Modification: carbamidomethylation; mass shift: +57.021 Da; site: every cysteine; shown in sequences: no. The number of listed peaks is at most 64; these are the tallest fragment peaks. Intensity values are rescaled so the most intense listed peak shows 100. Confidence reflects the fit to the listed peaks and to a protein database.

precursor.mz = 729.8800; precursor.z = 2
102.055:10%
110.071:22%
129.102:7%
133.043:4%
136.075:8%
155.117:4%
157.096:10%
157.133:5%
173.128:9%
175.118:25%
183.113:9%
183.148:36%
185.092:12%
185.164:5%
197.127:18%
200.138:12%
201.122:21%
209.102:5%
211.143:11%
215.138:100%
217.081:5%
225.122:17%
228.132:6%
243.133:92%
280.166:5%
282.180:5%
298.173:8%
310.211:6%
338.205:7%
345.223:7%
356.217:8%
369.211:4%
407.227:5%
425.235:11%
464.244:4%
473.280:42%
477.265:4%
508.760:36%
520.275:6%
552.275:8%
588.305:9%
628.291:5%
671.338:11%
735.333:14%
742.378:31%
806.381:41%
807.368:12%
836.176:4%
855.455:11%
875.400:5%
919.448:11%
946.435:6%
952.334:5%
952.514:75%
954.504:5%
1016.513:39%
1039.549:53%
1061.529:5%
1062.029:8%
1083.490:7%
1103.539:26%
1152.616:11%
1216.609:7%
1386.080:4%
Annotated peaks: 102.055 (a1), 157.096 (SP-CO internal), 173.128 (IS-CO internal), 175.118 (y1), 183.113 (IS-H2O internal), 183.148 (PI-CO internal), 185.092 (SP internal), 201.122 (IS internal), 211.143 (PI internal), 215.138 (a2), 225.122 (b2-H2O), 243.133 (b2), 280.166 (ISP-H2O internal), 282.180 (PIA internal), 298.173 (ISP internal), 338.205 (b3-H2O), 345.223 (y3), 356.217 (b3), 369.211 (SPIA internal), 425.235 (b4-H2O), 473.280 (y4), 508.760 (y9++), 520.275 (y10-CH4SO++), 552.275 (y10++), 588.305 (y5), 735.333 (y6), 742.378 (y7-CH4SO), 806.381 (y7), 919.448 (y8), 952.514 (y9-CH4SO), 1016.513 (y9), 1039.549 (y10-CH4SO), 1103.539 (y10), 1216.609 (y11)
ID: ELISPIAM[Oxidation]DQGLR
ID confidence: almost certain
PTMs: oxidation on M8
Species: Nitrospira moscoviensis
Observed mass: 1457.745 Da
Specificity: one end was not made by the enzyme

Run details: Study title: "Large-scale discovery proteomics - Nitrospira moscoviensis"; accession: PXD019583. The biological source of the sample is Nitrospira moscoviensis. Experimental condition: run type: fraction series; strain: M-1; genome: NZ_CP011801.1; material: cells; medium: NOB mineral salts medium with nitrite; setting: membrane bioreactor, steady state; extract: soluble protein fraction, high pH reversed-phase fractionated; fraction: high pH fraction 5. Proteolysis was carried out with trypsin. Run on Q Exactive.